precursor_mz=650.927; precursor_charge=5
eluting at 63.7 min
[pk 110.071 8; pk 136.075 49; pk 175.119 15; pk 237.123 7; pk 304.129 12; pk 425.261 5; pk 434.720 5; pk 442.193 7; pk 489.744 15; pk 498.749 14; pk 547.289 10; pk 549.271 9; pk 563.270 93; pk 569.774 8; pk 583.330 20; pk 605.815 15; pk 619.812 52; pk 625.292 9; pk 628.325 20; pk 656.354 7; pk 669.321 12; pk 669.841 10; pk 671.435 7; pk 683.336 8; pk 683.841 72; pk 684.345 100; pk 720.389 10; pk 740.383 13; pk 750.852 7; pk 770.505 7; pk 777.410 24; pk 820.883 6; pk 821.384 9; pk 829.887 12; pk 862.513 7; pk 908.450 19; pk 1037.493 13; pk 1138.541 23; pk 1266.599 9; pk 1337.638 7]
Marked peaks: 110.071 is imm(H) | 136.075 is imm(Y) | 175.119 is y1 | 425.261 is y3 | 434.720 is b5²⁺ | 442.193 is internal PSQE | 489.744 is b6-H2O²⁺ | 498.749 is b6²⁺ | 547.289 is b2 | 563.270 is b7²⁺ | 569.774 is y10²⁺ | 583.330 is y5 | 619.812 is b8²⁺ | 625.292 is y11-NH3²⁺ | 656.354 is a3 | 669.321 is y12²⁺ | 683.336 is internal PSQELQ | 683.841 is b9²⁺ | 684.345 is b3 | 720.389 is y6 | 740.383 is b10²⁺ | 750.852 is y13²⁺ | 777.410 is y7 | 820.883 is y15-H2O²⁺ | 821.384 is y15-H2O²⁺ isotope | 829.887 is y15²⁺ | 908.450 is y8 | 1037.493 is y9 | 1138.541 is y10 | 1266.599 is y11 | 1337.638 is y12
Proposed peptide: (+229.16)-WMHPSQELQIIGTYAQTEMGHGTHLR - 0.99
Calculated mass: 3249.6015 Da
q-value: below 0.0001
Protein's organism: Mus musculus

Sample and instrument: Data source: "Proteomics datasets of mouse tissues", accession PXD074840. The biological material was derived from Mus musculus. Experimental condition: strain: C57BL/6N; sex: male and female mixed in TMT set. The enzyme used for digestion was trypsin. MS/MS on Orbitrap Exploris 240, fragmentation by HCD.